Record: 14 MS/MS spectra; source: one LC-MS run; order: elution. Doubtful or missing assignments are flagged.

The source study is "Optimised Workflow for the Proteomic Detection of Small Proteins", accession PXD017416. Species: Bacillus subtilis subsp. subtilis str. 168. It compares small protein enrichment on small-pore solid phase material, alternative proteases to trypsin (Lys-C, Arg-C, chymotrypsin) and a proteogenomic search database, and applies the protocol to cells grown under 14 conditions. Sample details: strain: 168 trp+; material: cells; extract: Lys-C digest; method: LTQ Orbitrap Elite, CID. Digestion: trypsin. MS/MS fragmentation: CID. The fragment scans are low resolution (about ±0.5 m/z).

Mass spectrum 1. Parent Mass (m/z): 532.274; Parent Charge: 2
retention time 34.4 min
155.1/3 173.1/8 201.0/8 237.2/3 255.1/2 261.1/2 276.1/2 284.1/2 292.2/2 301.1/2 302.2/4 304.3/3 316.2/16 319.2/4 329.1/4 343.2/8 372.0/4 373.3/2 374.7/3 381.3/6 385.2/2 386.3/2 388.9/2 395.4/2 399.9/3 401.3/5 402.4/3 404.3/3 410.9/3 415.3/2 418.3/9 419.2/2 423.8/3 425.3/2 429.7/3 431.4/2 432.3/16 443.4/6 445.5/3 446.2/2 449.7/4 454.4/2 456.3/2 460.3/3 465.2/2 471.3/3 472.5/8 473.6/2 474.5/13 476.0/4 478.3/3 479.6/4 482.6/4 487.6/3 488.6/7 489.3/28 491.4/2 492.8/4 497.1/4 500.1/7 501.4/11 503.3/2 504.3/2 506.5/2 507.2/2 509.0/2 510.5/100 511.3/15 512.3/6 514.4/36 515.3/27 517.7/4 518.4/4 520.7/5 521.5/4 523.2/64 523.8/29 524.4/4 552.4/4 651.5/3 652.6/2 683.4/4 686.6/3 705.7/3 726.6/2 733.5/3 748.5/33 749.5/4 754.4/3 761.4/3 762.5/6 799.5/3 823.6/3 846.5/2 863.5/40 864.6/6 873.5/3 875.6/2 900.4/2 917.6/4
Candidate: AEDPVK[Carbamyl]AYK
Match confidence: 90%
Alternative assignments: none close
Fragment assignments:
  201.0 b2
  292.2 y2-H2O
  316.2 b3
  381.3 y3
  432.3 y7²⁺
  523.2 precursor-H2O²⁺
  552.4 y4
  651.5 y5
  683.4 b6
  748.5 y6
  749.5 y6+i
  754.4 b7
  863.5 y7
  864.6 y7+i

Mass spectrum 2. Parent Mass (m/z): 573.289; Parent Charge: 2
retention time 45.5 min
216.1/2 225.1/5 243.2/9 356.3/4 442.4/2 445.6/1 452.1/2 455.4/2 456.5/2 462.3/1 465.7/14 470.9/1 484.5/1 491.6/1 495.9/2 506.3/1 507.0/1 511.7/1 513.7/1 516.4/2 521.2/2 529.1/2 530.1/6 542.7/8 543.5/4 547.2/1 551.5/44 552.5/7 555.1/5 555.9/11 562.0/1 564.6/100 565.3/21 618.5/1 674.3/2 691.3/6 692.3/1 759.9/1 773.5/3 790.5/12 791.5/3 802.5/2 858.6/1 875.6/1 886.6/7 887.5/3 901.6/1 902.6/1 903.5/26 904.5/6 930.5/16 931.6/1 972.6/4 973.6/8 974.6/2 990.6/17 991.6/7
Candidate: [Carbamyl]-RGEAAYVISH
Match confidence: 70%
Alternative assignments: none close
Fragment assignments:
  225.1 y2-H2O
  243.2 y2
  356.3 y3
  564.6 precursor-H2O²⁺
  691.3 b6
  692.3 b6+i
  773.5 b7-NH3
  790.5 b7
  791.5 b7+i
  886.6 b8-NH3
  887.5 b8-NH3+i
  903.5 b8
  904.5 b8+i
  972.6 b9-H2O
  973.6 b9-NH3
  974.6 b9-NH3+i
  990.6 b9
  991.6 b9+i

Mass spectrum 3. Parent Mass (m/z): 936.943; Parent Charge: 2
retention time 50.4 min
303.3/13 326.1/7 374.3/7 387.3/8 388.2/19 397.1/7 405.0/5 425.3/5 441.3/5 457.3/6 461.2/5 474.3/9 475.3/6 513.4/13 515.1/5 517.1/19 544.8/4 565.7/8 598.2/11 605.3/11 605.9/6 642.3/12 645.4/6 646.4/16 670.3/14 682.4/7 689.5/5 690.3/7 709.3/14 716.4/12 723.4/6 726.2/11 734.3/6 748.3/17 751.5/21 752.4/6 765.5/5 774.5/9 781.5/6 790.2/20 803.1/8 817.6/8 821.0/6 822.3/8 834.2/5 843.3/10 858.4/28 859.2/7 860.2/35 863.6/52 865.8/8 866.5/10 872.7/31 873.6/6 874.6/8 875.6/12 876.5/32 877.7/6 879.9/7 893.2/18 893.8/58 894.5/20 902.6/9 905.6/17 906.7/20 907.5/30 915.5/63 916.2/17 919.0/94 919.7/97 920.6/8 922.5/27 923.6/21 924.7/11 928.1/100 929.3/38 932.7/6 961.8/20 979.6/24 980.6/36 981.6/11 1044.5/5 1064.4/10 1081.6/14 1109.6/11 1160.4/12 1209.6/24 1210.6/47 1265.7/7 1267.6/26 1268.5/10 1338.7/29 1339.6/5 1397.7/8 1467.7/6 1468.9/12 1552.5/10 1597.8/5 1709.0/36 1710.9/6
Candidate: QFEEETEGGNYITARK as its M+1 isotope
Match confidence: 98%
Alternative assignments: none close
Fragment assignments:
  303.3 y2
  374.3 y3
  387.3 b3-H2O
  388.2 b3-NH3
  457.3 y4-H2O
  605.3 y11²⁺
  645.4 b5-H2O
  646.4 b5-NH3
  751.5 y6
  752.4 y6+i
  863.6 b15²⁺ or y15-H2O²⁺
  872.7 y15²⁺
  905.6 y8-NH3
  922.5 y8
  923.6 y8+i
  979.6 y9
  1209.6 y11
  1267.6 b11-NH3
  1268.5 b11-NH3+i
  1338.7 y12
  1339.6 y12+i
  1397.7 b12
  1467.7 y13

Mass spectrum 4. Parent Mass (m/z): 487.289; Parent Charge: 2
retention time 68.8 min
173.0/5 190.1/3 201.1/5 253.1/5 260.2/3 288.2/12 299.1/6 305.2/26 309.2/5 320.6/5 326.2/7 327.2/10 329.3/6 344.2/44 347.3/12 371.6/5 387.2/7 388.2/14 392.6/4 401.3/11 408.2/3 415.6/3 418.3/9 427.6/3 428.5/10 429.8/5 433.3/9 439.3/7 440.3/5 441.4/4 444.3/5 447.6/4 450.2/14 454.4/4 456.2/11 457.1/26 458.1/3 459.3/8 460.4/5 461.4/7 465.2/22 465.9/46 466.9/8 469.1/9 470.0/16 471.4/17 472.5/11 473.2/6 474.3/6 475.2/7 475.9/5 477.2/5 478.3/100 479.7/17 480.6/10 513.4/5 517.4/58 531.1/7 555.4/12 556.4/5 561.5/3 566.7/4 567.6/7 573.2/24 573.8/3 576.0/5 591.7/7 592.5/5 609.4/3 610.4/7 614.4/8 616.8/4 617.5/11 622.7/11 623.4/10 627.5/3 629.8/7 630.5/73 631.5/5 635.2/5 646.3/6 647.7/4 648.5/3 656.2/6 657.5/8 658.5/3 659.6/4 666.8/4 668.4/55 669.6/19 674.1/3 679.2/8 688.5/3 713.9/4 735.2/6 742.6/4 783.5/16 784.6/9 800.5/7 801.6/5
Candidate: DGK[Carbamyl]IGLSIK
Match confidence: 90%
Alternative assignments: none close
Fragment assignments:
  173.0 b2
  260.2 y2
  326.2 b3-H2O
  327.2 b3-NH3
  329.3 y3-H2O
  344.2 b3
  347.3 y3
  401.3 y7²⁺
  439.3 b4-H2O
  457.1 b4
  458.1 b4+i
  478.3 precursor-H2O²⁺
  517.4 y5
  609.4 b6-H2O
  630.5 y6
  631.5 y6+i
  783.5 y7-H2O
  784.6 y7-H2O+i

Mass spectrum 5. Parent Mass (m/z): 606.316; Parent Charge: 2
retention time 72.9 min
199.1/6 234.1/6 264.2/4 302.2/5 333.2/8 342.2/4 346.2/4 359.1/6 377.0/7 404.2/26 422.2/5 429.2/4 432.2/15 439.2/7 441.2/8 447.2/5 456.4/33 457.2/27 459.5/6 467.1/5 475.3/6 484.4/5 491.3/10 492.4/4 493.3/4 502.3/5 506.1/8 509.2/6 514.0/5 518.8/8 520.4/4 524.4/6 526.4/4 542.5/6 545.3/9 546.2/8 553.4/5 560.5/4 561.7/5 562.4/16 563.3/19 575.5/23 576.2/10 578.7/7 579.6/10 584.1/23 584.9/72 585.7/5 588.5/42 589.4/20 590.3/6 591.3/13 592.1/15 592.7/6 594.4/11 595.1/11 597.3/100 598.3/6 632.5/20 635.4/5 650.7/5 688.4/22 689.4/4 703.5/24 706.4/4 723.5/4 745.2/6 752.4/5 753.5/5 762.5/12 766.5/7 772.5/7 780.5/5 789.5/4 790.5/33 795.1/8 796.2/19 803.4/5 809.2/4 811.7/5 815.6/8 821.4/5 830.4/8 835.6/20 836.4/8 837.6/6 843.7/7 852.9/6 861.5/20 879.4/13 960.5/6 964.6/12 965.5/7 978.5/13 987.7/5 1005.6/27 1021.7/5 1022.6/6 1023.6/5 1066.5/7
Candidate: [Carbamyl]-YGSASASIVVSK
Match confidence: 85%
Alternative assignments: none close
Fragment assignments:
  234.1 y2
  264.2 b2
  333.2 b3-H2O or y3
  404.2 b4-H2O
  422.2 b4
  432.2 y4
  491.3 b5-H2O
  492.4 b5-H2O+i
  509.2 b5
  545.3 y5
  597.3 precursor-H2O²⁺
  632.5 y6
  703.5 y7
  752.4 a8
  772.5 y8-H2O
  790.5 y8
  861.5 y9
  879.4 b9
  960.5 b10-H2O
  978.5 b10
  1005.6 y11

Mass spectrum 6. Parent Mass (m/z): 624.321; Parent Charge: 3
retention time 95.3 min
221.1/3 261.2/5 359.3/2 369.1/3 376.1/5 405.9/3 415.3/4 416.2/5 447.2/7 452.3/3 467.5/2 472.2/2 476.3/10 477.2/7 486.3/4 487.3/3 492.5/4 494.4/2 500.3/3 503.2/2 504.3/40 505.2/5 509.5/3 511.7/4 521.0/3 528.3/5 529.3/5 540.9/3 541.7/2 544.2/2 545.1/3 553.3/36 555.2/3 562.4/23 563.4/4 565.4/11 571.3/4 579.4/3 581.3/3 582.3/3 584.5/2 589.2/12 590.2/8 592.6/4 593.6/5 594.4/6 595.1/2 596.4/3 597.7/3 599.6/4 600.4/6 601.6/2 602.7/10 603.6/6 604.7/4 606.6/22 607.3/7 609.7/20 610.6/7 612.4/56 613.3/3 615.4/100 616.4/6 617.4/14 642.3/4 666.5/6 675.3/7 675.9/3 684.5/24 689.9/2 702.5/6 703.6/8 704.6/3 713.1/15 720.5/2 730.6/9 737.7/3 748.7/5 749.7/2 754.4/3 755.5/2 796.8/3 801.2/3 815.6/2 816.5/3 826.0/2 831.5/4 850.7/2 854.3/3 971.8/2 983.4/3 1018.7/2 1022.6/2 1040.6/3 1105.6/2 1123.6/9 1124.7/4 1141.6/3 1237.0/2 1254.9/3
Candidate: [Carbamyl]-GHTLITTDGTTLLGADNK
Match confidence: 80%
Alternative assignments: none close
Fragment assignments:
  261.2 y2
  447.2 y4
  452.3 b4
  504.3 y5
  505.2 y5+i
  562.4 b11-H2O²⁺
  565.4 b5
  617.4 y6
  666.5 b6
  684.5 b13²⁺
  713.1 b14²⁺
  730.6 y7
  831.5 y8
  1040.6 b10
  1123.6 b11-H2O
  1124.7 b11-H2O+i
  1141.6 b11
  1254.9 b12

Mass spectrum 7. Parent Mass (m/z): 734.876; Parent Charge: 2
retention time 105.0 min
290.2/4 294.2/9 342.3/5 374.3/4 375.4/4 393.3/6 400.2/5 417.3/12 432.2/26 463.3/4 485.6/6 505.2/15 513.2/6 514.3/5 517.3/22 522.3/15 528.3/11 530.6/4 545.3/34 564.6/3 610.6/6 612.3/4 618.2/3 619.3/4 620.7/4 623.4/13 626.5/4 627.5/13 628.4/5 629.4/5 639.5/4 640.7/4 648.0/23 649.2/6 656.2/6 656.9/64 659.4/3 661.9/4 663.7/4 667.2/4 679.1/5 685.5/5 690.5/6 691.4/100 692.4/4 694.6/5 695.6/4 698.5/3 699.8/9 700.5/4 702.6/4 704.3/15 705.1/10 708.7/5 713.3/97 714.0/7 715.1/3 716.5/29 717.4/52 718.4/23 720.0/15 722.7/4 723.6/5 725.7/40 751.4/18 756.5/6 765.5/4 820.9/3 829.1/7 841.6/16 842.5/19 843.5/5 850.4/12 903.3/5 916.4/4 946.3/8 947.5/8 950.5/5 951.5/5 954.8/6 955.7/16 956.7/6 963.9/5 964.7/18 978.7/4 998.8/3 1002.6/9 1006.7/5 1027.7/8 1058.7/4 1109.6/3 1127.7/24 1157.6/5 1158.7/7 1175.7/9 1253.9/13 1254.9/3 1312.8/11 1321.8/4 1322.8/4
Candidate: [Carbamyl]-IGQYNVQTEVFK
Match confidence: 90%
Alternative assignments: none close
Fragment assignments:
  294.2 y2
  342.3 b3
  393.3 y3
  505.2 b4
  522.3 y4
  619.3 b5
  623.4 y5
  648.0 y11-H2O²⁺
  656.9 y11²⁺
  725.7 precursor-H2O²⁺
  751.4 y6
  850.4 y7
  947.5 b8
  964.7 y8
  1109.6 y9-H2O
  1127.7 y9
  1157.6 b10-H2O
  1158.7 b10-NH3
  1175.7 b10
  1312.8 y11

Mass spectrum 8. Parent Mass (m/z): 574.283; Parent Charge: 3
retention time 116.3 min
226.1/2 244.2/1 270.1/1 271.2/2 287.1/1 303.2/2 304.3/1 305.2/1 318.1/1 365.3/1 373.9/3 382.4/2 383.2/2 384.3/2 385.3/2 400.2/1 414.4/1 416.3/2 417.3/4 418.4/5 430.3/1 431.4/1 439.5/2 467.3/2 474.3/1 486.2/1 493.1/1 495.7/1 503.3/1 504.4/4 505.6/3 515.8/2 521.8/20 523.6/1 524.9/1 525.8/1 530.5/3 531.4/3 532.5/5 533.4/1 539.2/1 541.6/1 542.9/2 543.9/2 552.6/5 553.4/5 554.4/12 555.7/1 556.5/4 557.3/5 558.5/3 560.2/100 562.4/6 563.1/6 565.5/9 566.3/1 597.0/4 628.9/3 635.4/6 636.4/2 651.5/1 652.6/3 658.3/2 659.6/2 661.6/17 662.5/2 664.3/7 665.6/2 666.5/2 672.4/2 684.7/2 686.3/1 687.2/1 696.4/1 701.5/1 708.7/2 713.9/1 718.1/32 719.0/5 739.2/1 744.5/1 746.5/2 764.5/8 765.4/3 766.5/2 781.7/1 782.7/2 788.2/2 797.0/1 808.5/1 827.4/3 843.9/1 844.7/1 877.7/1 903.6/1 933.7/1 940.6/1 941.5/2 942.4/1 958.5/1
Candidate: [Carbamyl]-DKLEEWIEMSNRK
Match confidence: 80%
Alternative assignments: none close
Fragment assignments:
  417.3 y3
  504.4 y4
  521.8 y12³⁺
  532.5 y8²⁺
  543.9 b8²⁺
  597.0 y9²⁺
  635.4 y5
  636.4 y5+i
  661.6 y10²⁺
  718.1 y11²⁺
  764.5 y6
  765.4 y6+i

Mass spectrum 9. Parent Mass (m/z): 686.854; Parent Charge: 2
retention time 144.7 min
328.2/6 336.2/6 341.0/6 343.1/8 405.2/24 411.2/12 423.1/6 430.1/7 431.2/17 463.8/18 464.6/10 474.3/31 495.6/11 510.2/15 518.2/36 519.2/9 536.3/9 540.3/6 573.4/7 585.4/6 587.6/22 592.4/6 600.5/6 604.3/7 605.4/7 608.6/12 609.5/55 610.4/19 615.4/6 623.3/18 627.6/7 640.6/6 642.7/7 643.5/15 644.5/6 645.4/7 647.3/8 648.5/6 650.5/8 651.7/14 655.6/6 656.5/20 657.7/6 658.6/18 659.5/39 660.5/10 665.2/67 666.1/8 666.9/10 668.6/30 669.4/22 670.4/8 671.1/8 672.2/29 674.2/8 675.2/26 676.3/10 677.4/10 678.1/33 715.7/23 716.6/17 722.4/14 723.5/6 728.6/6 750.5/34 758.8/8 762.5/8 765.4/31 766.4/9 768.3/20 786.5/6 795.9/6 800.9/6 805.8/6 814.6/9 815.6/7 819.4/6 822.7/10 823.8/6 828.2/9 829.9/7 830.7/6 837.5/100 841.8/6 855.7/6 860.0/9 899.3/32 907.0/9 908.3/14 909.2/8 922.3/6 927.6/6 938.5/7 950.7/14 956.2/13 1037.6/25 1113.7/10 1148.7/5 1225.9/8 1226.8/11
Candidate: [Carbamyl]-YESLSYLDVLK
Match confidence: 85%
Alternative assignments: none close
Fragment assignments:
  336.2 b2
  405.2 b3-H2O
  423.1 b3
  474.3 y4
  518.2 b4-H2O
  519.2 b4-H2O+i
  536.3 b4
  587.6 y5
  623.3 b5
  678.1 precursor-H2O²⁺
  750.5 y6
  768.3 b6-H2O
  786.5 b6
  837.5 y7
  950.7 y8
  1037.6 y9
  1113.7 b9
  1148.7 y10-H2O
  1226.8 b10

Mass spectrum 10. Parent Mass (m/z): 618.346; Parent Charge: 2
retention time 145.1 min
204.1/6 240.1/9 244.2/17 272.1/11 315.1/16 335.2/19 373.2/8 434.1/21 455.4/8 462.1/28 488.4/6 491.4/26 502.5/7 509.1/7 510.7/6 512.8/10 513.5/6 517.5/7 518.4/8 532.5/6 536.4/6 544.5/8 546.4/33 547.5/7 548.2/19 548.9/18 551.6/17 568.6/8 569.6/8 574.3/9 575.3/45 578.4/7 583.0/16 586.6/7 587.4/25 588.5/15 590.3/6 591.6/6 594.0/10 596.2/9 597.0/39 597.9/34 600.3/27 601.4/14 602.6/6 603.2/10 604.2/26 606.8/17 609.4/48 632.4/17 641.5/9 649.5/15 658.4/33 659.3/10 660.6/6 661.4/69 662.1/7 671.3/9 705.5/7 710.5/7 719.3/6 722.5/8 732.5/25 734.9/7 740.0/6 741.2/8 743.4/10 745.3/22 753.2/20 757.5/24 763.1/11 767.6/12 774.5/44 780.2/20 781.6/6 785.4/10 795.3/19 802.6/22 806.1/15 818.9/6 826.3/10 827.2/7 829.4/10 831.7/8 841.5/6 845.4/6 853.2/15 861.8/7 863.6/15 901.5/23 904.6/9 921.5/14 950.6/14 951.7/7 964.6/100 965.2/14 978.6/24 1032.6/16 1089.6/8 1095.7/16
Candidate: [Carbamyl]-TIGFIGLGVMGK
Match confidence: 90%
Alternative assignments: none close
Fragment assignments:
  204.1 y2
  240.1 b2-H2O
  315.1 b3
  335.2 y3
  434.1 y4
  462.1 b4
  491.4 y5
  546.4 y11²⁺
  575.3 b5
  604.2 y6
  609.4 precursor-H2O²⁺
  632.4 b6
  661.4 y7
  745.3 b7
  774.5 y8
  802.6 b8
  901.5 b9
  921.5 y9
  978.6 y10
  1032.6 b10
  1089.6 b11

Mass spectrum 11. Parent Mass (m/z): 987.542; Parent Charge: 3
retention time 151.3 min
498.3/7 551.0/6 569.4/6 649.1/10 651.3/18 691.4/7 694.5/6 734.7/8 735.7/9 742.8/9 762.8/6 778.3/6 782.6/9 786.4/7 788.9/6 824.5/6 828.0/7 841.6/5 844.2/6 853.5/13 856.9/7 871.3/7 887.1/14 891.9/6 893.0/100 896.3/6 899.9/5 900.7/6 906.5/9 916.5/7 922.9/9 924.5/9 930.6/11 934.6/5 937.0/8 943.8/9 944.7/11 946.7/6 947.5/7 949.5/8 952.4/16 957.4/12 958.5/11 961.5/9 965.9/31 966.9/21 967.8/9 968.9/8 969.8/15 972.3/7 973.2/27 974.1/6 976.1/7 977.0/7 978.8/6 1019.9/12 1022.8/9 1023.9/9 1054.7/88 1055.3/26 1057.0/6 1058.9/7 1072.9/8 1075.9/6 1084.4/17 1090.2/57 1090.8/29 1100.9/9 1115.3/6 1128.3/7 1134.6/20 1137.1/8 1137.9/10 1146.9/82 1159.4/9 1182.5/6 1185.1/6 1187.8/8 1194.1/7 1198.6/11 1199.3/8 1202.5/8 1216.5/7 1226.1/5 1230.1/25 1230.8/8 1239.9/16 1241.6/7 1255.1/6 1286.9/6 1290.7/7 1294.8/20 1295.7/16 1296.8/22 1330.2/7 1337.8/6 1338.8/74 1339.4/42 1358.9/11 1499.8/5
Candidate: [Carbamyl]-GALPTWLAPVQFQVIPVSPAVHLDYAK
Match confidence: 35%
Alternative assignments: none close
Fragment assignments:
  649.1 y12²⁺
  651.3 b6-H2O
  782.6 b7
  853.5 b8
  893.0 y16²⁺ or y24³⁺
  916.5 y8
  965.9 b18-H2O²⁺
  1054.7 y19²⁺
  1090.2 y20²⁺
  1137.9 y21-H2O²⁺
  1146.9 y21²⁺
  1239.9 y22²⁺
  1296.8 y12
  1338.8 y24²⁺

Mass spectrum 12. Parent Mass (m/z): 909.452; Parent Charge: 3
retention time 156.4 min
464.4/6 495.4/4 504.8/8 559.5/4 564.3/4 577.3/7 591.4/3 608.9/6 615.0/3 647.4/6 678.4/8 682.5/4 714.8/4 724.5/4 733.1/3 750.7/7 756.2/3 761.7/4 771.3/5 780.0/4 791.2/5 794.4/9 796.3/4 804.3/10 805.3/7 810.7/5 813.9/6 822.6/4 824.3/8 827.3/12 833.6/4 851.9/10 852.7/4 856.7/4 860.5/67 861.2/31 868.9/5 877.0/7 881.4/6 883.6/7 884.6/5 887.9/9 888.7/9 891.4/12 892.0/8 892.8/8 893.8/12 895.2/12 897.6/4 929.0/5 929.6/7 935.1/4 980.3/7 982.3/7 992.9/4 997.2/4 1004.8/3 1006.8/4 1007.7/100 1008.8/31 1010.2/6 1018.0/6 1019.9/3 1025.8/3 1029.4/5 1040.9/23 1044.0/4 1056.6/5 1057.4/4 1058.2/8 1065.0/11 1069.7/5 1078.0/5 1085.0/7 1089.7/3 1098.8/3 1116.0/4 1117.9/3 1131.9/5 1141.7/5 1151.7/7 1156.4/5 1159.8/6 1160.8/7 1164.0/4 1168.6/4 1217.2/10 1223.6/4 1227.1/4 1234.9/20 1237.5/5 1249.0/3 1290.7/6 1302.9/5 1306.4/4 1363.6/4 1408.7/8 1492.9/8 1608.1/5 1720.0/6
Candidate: [Carbamyl]-LHYEETITEGFENIPDAFLGLFK
Match confidence: 75%
Alternative assignments: none close
Fragment assignments:
  464.4 y4
  724.5 y6
  756.2 y13²⁺
  804.3 b13²⁺
  860.5 b14²⁺
  892.8 y8-H2O
  893.8 y8-NH3
  929.6 b7
  1006.8 y18²⁺
  1007.7 y9
  1008.8 y9+i
  1141.7 b9-H2O
  1159.8 b9
  1160.8 b20²⁺
  1217.2 b21²⁺ or y21²⁺
  1234.9 y11
  1720.0 b14

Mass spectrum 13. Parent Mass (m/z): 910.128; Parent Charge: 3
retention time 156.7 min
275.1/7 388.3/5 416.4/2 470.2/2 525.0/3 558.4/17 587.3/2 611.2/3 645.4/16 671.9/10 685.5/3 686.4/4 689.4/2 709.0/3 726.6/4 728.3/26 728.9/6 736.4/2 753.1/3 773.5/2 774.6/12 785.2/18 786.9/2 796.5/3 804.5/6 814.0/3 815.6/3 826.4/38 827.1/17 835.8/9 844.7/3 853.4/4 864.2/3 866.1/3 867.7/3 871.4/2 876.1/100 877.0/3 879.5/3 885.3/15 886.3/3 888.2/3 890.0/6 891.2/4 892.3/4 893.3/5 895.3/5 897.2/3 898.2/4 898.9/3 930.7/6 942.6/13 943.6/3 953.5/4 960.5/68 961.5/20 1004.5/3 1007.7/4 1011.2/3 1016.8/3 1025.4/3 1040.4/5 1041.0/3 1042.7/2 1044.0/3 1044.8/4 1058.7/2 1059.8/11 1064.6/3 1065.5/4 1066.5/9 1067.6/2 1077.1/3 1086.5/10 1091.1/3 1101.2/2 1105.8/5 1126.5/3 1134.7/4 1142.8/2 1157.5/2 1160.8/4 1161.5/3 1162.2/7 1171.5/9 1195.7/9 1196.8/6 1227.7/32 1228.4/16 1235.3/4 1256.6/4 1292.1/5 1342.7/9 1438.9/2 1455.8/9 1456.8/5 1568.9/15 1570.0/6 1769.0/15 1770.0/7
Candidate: [Carbamyl]-EENIEHGTIEFIITVGEESGLIGAK
Match confidence: 70%
Alternative assignments: none close
Fragment assignments:
  416.4 b3
  558.4 y6
  645.4 y7
  671.9 b11²⁺
  728.3 b12²⁺ or y21-H2O³⁺
  774.6 y8
  785.2 b13²⁺
  826.4 b14-H2O²⁺
  835.8 b14²⁺
  876.1 b15-H2O²⁺
  885.3 b15²⁺
  942.6 y10-H2O
  953.5 b8
  960.5 y10
  961.5 y10+i
  1059.8 y11
  1066.5 b9
  1067.6 b9+i
  1086.5 b19²⁺
  1160.8 y12
  1171.5 b21²⁺
  1195.7 b10
  1196.8 b10+i
  1227.7 b22²⁺
  1342.7 b11
  1455.8 b12
  1456.8 b12+i
  1568.9 b13
  1570.0 b13+i
  1769.0 b15
  1770.0 b15+i

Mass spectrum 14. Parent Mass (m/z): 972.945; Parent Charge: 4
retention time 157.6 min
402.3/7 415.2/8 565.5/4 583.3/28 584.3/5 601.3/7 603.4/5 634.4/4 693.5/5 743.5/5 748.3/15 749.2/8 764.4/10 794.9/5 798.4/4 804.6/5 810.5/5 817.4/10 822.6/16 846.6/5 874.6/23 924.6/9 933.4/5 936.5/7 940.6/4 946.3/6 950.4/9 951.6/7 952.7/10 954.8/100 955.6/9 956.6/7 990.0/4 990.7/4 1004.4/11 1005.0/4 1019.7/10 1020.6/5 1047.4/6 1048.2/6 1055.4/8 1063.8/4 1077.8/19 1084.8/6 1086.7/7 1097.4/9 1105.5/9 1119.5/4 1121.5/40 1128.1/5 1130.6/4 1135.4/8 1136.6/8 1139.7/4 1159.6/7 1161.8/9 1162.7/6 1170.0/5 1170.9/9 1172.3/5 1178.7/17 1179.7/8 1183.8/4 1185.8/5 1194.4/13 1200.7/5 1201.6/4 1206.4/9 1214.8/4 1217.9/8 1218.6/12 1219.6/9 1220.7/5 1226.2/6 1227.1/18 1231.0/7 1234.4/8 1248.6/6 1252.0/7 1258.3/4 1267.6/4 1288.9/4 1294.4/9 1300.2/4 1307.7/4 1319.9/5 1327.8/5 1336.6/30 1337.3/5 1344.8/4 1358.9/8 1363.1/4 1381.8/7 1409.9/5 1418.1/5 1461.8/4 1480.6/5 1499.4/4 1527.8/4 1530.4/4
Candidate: [Carbamyl]-GQWSVFC[Carbamidomethyl]FYPADFSFVC[Carbamidomethyl]PTELEDLQEQYAALK
Match confidence: 85%
Alternative assignments: none close
Fragment assignments:
  402.3 y4
  415.2 b3
  565.5 y5
  583.3 b5-H2O
  601.3 b5
  693.5 y6
  748.3 b6
  749.2 b6+i
  822.6 y7
  874.6 y15²⁺
  950.4 y8
  951.6 y8+i
  954.8 y16²⁺
  1004.4 y17²⁺
  1055.4 b8
  1077.8 y18²⁺
  1121.5 y19²⁺
  1161.8 b19-H2O²⁺ or y10-NH3
  1170.9 b19²⁺
  1178.7 y10
  1179.7 y10+i
  1218.6 b9
  1219.6 b9+i
  1307.7 y11
  1336.6 y23²⁺